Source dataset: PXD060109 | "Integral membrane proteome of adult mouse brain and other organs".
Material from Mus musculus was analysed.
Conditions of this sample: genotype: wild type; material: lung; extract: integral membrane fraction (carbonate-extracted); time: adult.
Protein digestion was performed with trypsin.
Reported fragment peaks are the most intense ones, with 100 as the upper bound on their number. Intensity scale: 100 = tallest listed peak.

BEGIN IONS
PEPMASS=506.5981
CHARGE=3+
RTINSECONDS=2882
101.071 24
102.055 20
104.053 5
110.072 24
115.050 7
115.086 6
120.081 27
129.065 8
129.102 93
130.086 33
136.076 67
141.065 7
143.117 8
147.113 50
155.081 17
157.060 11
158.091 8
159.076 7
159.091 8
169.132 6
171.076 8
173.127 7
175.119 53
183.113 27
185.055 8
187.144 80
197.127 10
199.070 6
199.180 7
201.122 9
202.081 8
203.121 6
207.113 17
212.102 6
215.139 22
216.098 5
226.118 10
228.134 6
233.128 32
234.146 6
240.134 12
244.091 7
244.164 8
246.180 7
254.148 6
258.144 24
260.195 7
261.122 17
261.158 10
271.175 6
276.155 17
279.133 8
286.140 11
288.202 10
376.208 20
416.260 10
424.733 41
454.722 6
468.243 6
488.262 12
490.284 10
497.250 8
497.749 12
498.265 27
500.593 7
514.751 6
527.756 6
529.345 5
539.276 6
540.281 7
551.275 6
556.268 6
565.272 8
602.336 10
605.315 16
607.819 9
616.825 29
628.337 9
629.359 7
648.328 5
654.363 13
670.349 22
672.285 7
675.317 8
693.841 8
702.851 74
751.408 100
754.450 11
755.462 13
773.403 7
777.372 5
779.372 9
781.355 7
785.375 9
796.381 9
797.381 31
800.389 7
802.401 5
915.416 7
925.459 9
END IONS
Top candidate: LD(cam)LRDDKDTIEK
Confidence: 0.80
Competing matches: (cam)-LDLRDDKDTIEK (0.05)
The fragments leave the site open.
Fragment ions, taking the likeliest candidate:
* 102.055 = imm E
* 129.102 = y1-H2O
* 130.086 = y1-NH3
* 147.113 = y1
* 258.144 = a2
* 276.155 = y2
* 286.140 = b2
* 490.284 = y4
* 500.593 = prec-H2O+++
* 514.751 = b8++
* 551.275 = y9-H2O++
* 556.268 = b9-H2O++
* 565.272 = b9++
* 605.315 = y5
* 607.819 = y10-H2O++
* 616.825 = y10++
* 670.349 = b5
* 693.841 = y11-H2O++
* 702.851 = y11++
* 785.375 = b6